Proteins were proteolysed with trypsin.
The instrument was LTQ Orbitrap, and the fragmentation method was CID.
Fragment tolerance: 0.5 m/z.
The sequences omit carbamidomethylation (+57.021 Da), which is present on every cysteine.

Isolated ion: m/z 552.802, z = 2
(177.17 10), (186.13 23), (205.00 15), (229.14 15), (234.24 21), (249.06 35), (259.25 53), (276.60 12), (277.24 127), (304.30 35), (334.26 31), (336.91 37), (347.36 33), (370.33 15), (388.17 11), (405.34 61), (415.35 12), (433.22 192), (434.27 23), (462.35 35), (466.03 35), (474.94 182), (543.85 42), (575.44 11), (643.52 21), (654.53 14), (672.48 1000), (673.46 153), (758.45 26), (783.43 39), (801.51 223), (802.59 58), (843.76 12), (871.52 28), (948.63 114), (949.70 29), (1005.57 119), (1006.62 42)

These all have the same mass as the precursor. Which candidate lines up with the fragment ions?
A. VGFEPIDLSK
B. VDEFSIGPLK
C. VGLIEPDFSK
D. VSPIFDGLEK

Selected: A, VGFEPIDLSK.

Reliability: firm, 99%
Fragment assignments: 234.24: y2 +SK; 347.36: y3 +L; 462.35: y4 +D; 672.48: y6 +PI; 336.91: y6++; 801.51: y7 +E; 948.63: y8 +F; 474.94: y8++; 1005.57: y9 +G; 304.30: b3 +VGF; 433.22: b4 +E; 643.52: b6 +PI; 758.45: b7 +D; 871.52: b8 +L; 783.43: y7-H2O; 405.34: a4; 543.85: precursor-H2O++; 434.27: b4 13C; 673.46: y6 13C; 802.59: y7 13C; 949.70: y8 13C; 1006.62: y9 13C